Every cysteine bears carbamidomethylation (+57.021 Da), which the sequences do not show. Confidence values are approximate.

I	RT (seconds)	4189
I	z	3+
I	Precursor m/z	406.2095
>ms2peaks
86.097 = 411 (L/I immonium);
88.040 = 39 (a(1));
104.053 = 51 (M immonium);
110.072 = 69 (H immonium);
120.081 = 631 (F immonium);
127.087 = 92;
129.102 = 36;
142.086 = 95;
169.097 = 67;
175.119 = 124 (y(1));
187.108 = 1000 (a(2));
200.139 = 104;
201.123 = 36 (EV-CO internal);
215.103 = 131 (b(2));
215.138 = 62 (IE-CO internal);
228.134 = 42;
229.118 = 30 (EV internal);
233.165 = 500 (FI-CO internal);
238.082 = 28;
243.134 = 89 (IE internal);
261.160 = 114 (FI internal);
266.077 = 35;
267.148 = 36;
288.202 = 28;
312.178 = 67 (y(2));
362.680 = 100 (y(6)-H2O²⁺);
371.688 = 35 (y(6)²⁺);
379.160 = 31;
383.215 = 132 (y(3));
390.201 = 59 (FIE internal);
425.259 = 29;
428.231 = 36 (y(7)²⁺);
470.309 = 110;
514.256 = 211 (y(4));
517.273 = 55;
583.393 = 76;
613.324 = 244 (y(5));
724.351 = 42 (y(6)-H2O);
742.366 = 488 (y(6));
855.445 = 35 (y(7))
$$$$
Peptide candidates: {"DVFIEVMAHR": "99%"}
Matched intensity: 85%
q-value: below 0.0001
Neutral mass: 1215.607 Da
Residues whose order the peaks leave open: D1-V2

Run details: Organism(s): Methylocystis hydrogenophila. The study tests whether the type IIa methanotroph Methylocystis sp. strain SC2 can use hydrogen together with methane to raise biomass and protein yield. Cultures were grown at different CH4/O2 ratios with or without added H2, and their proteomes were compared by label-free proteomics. Recorded for this sample: strain: SC2; material: cells. Digestion enzyme: trypsin. The mass spectrometer used for acquisition was Q Exactive.